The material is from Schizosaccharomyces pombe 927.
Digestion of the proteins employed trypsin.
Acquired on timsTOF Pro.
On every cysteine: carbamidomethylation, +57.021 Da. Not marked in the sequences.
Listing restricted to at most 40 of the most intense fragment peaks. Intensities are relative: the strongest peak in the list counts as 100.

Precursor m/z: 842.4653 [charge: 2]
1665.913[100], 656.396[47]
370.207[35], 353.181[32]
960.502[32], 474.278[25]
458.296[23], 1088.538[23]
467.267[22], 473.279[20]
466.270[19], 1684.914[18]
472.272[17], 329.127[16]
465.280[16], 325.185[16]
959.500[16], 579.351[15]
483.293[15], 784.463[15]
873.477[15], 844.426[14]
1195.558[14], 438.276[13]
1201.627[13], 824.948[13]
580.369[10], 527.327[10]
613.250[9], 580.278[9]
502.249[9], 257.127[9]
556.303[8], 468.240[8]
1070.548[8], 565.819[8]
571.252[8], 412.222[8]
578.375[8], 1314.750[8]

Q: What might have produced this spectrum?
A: QQLLLESSEPTPTIK
Conf.: 0.99

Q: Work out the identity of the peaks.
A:
- b3-NH3, 353.181
- b3, 370.207
- y4, 458.296
- b4-H2O, 465.280
- b4, 483.293
- b5-NH3, 579.351
- y6, 656.396
- y9, 959.500
- y10, 1088.538
- y11, 1201.627